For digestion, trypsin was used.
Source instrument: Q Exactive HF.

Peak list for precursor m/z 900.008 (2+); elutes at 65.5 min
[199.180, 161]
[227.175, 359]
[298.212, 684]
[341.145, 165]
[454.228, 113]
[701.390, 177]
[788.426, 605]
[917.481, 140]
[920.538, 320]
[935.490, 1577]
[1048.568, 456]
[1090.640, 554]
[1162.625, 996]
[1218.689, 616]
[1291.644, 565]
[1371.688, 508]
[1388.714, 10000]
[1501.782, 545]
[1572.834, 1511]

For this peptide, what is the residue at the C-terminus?
The residue is arginine (R).

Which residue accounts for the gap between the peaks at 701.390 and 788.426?
The difference is 87.036, which corresponds to serine (S), residue mass 87.032.

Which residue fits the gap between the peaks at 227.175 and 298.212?
They sit 71.037 apart, and that matches alanine (A) (residue mass 71.037).

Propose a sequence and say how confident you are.
IIALPENIFSALLNDR (99%)

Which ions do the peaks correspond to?
701.390 → y6
788.426 → y7
935.490 → y8
1048.568 → y9
1162.625 → y10
1291.644 → y11
1388.714 → y12
1501.782 → y13
1572.834 → y14
227.175 → b2
298.212 → b3
917.481 → y8-H2O
1371.688 → y12-NH3
199.180 → a2
341.145 → PEN internal
454.228 → LPEN internal

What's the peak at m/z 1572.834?
The peak at m/z 1572.834 is assigned to y14, which represents the last 14 residues (ALPENIFSALLNDR), charge 1+.